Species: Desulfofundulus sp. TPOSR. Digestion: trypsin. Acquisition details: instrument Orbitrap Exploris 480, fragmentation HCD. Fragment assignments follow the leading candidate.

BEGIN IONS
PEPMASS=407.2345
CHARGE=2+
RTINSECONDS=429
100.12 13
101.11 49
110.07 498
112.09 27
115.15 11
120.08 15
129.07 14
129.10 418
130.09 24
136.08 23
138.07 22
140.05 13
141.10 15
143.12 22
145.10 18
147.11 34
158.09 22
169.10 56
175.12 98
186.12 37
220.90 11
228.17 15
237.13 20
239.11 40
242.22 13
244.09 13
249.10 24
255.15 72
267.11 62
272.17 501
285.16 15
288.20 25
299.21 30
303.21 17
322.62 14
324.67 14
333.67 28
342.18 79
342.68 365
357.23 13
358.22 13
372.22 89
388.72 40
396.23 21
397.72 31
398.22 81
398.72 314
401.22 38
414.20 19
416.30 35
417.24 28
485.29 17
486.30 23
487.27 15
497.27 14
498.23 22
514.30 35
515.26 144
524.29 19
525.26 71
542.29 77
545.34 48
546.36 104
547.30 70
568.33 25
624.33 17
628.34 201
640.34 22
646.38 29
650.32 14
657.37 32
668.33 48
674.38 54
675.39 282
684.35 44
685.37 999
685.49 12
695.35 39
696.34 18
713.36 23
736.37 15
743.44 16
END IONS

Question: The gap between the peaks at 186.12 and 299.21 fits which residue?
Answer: Measured gap 113.09 versus residue mass 113.08: a match to leucine or isoleucine (L/I).

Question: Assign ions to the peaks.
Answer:
ion	m/z
y1 +R	175.12
y2 +P	272.17
y3 +E	401.22
y4 +N	515.26
y5 +L	628.34
y6 +G	685.37
b2 +KG	186.12
b3 +L	299.21
b5 +NE	542.29
y1-NH3	158.09
y2-NH3	255.15
y4-NH3	498.23
y6-NH3	668.33
b2-NH3	169.10
b4-NH3	396.23
b5-H2O	524.29
a1	101.11
a5	514.30
parent-NH3^2	398.72
internal NE	244.09
internal GLN	285.16
internal GLNE	414.20
imm(R-NH3)	112.09

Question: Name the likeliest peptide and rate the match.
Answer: KGLNEPR
Certainty: near certain

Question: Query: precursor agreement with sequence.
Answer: The computed m/z is 407.2325; the error is therefore +4.9 ppm.

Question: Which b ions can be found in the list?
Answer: b2, b3 and b5.